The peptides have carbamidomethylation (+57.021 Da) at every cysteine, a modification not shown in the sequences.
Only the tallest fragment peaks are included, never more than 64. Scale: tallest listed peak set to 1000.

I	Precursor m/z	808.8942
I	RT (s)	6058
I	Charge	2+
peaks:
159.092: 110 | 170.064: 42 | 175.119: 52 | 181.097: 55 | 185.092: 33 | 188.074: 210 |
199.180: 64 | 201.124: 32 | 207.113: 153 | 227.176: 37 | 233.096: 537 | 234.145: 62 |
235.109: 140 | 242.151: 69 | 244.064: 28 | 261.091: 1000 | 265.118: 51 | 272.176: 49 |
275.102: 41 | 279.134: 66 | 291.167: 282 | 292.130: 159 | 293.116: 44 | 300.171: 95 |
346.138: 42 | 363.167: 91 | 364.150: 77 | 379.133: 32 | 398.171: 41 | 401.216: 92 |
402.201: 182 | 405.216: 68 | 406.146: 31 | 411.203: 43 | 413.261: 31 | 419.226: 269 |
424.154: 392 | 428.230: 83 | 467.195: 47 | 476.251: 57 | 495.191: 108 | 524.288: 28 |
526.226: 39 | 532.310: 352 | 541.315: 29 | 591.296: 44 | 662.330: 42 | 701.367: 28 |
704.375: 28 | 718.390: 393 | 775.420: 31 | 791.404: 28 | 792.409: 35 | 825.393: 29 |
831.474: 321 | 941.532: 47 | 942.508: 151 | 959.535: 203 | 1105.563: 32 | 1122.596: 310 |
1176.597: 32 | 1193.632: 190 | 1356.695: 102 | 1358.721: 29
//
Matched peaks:
159.092: imm. W
207.113: internal-YA-CO
233.096: a_2+
234.145: y_2+
235.109: internal-YA
242.151: internal-QL
261.091: b_2+
265.118: internal-EY-CO
272.176: internal-LW-CO
275.102: internal-EY-H2O
291.167: y_3+
292.130: internal-YQ
293.116: internal-EY
300.171: internal-LW
346.138: internal-EYA-H2O
363.167: internal-AYQ
364.150: internal-EYA
398.171: internal-YAY
401.216: y_4-H2O+
402.201: y_4-NH3+
405.216: internal-YQL
406.146: b_3-H2O+
419.226: y_4+
424.154: b_3+
428.230: internal-QLW
467.195: a_4+
476.251: internal-AYQL
495.191: b_4+
532.310: y_5+
541.315: internal-QLWL
591.296: internal-YQLW
701.367: y_6-NH3+
718.390: y_6+
831.474: y_7+
942.508: y_8-NH3+
959.535: y_8+
1105.563: y_9-NH3+
1122.596: y_9+
1176.597: y_10-NH3+
1193.632: y_10+
1356.695: y_11+
Rank 1: MEYAYQLWLQGSK
Match probability: 0.99
Formula: C75H109N17O21S
Mass error: +2.1 ppm
Matched intensity: 86%
Measured neutral mass: 1615.774 Da
Specificity: one end was not made by the enzyme
Order taken from the database: M1-E2, S12-K13

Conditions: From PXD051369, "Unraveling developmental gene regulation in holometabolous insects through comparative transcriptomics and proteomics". Taxonomy: Bombyx mori. Sample conditions: material: whole animal; time: egg, freshly laid (white); stage: egg. The protease used was trypsin. Tandem mass spectra were obtained on Orbitrap Exploris 480 by means of HCD fragmentation.